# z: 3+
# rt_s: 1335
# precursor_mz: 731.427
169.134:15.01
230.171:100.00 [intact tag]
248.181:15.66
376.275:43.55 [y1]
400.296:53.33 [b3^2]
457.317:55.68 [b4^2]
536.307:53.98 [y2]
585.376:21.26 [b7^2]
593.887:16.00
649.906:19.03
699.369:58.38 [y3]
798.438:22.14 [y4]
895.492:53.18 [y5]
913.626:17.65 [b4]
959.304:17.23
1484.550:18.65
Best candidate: (tmt)-K(tmt)LVNAQGQPVYC(cam)K(tmt)
Match confidence: 99%
Calculated monoisotopic mass: 2191.2756 Da | Intensity explained: 83% | Cleavages seen: 8 of 12 | From protein: Catalase (cat, Q9PT92) | Location: 221-233 | Stretches of unproven order: K1-V3, A5-G7

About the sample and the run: Source species: Danio rerio. Zebrafish were exposed for 21 days to the aromatase inhibitor fadrozole at 0, 0.1, 1 and 10 µg/L in a fish short-term reproduction assay to link aromatase inhibition with reproductive effects. Liver and gonad proteomes of each sex were quantified by TMT-6plex, with the dose groups and replicates pooled into one multiplexed run per tissue. The digestion used trypsin. The experiment used Q Exactive as its mass spectrometer.